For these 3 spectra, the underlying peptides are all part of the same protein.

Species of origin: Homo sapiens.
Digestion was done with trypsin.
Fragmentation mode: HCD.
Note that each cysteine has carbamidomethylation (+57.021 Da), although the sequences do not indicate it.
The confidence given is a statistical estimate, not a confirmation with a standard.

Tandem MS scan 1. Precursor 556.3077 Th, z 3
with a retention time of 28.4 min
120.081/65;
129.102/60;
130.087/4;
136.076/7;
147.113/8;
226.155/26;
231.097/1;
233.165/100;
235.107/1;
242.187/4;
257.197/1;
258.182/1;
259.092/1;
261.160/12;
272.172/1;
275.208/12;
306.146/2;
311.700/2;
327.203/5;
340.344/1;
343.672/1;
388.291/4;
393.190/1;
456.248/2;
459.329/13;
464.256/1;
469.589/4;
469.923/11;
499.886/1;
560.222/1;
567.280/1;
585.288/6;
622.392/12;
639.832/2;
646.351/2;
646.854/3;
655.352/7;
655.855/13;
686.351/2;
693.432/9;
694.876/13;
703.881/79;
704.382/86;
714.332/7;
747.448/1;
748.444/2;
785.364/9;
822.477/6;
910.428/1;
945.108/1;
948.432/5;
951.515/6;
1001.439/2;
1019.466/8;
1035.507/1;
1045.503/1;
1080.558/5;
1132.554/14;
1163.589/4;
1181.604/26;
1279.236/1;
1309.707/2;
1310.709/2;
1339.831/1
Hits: {"FIPKTEEEAYALKK": 0.99}
Peak assignments: y1 147.113; y2 275.208; y3 388.291; y4 459.329; y5 622.392; y5++ 311.700; y6 693.432; y7 822.477; y8 951.515; y9 1080.558; y10 1181.604; y11 1309.707; y11++ 655.352; y12++ 703.881; y12+++ 469.589; b2 261.160; y1-H2O 129.102; y1-NH3 130.087; y2-H2O 257.197; y2-NH3 258.182; y10-H2O 1163.589; y11-H2O++ 646.351; y12-H2O++ 694.876; a2 233.165; int(PK) 226.155; int(TE) 231.097; int(AY) 235.107; int(LK) 242.187; int(EE) 259.092; int(AYA) 306.146; int(PKT) 327.203; int(PKTE) 456.248; int(PKTEE) 585.288; int(PKTEEE) 714.332; Imm-F 120.081; Imm-Y 136.076; y12++ isotope 704.382; y11 isotope 1310.709

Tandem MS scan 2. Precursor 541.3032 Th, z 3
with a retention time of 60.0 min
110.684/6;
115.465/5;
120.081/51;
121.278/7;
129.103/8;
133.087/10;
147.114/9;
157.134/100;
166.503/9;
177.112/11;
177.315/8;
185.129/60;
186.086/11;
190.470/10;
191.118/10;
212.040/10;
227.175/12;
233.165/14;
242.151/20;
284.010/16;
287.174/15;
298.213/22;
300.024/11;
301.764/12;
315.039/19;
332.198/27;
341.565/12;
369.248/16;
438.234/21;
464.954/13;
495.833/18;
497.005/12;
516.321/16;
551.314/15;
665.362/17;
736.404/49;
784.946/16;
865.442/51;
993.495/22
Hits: {"ALLAFLQEANIQYK": 0.99}
Peak assignments: y1 147.114; y3 438.234; y4 551.314; y5 665.362; y6 736.404; y7 865.442; y8 993.495; b2 185.129; b3 298.213; b4 369.248; b5 516.321; y1-H2O 129.103; a2 157.134; int(AN) 186.086; int(LL) 227.175; int(LQ) 242.151; int(LAF) 332.198; Imm-F 120.081

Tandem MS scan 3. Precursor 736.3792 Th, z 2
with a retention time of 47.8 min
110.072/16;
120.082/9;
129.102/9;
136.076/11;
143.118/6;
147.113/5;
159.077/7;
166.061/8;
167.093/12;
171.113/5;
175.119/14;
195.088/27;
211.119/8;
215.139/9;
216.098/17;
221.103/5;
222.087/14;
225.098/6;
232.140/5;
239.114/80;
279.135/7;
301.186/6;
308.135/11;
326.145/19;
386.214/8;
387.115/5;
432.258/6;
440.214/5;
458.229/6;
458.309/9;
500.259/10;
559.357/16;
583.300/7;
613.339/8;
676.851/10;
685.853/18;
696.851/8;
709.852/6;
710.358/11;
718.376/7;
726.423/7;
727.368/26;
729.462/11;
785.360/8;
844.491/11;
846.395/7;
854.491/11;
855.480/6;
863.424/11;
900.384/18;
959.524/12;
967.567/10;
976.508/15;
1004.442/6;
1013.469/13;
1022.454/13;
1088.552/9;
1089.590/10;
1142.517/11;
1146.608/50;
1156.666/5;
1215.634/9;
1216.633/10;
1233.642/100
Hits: {"THSGLIHM[Oxidation]FSIGR": 0.99}
Peak assignments: y1 175.119; y2 232.140; y4 432.258; y7 863.424; y8 976.508; y9 1089.590; y10 1146.608; y11 1233.642; y12++ 685.853; b2 239.114; b3 326.145; y7-NH3 846.395; y11-H2O 1215.634; y12-H2O++ 676.851; b2-H2O 221.103; b3-H2O 308.135; a2 211.119; precursor-H2O++ 727.368; int(GL-CO) 143.118; int(GL) 171.113; int(HS) 225.098; Imm-H 110.072; Imm-F 120.082; y11-H2O isotope 1216.633

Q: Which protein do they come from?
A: Carboxypeptidase A6 (CPA6, Q8N4T0).

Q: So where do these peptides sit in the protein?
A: FIPKTEEEAYALKK (45-58), ALLAFLQEANIQYK (93-106), THSGLIHMFSIGR (155-167).

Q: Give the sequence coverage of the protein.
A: Coverage = 41/437 residues = 9%.